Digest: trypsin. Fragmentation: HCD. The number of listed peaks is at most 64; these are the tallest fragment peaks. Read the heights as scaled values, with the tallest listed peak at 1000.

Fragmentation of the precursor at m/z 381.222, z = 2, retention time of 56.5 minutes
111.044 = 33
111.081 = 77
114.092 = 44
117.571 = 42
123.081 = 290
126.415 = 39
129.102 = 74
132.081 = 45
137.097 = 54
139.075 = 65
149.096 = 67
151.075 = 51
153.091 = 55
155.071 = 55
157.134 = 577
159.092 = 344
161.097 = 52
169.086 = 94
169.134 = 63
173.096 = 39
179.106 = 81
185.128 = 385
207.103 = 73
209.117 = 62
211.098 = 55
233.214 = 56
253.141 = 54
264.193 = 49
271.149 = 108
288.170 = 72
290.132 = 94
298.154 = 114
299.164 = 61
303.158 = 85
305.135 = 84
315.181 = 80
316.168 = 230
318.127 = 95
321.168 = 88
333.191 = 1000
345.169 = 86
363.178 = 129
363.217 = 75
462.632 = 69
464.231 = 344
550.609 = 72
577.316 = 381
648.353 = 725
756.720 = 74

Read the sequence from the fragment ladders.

Charge 2+ and m/z 381.222 put the neutral mass of the precursor at 760.429 Da.

Reading from the C-terminal end, the y series starts at water plus a proton (19.018):
y2 333.191: +314.173 = possibly K + W
y3 464.231: +131.040 = M
y4 577.316: +113.085 = L/I
y5 648.353: +71.037 = A
Delta (MH+ - last y): 113.08 = L/I

Sequence with mass gaps: LALM[314.173 Da]. L is written for L/I.

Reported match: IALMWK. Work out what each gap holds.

Gap 314.173 -> WK (314.174)
Its calculated mass is 760.431 Da, and the precursor gives 760.429.

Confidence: high, 95%
Assigned peaks: 129.102 (y1-H2O), 157.134 (a2), 159.092 (imm. W), 185.128 (b2), 290.132 (int MW-CO), 315.181 (y2-H2O), 316.168 (y2-NH3), 318.127 (int MW), 333.191 (y2), 464.231 (y3), 577.316 (y4), 648.353 (y5)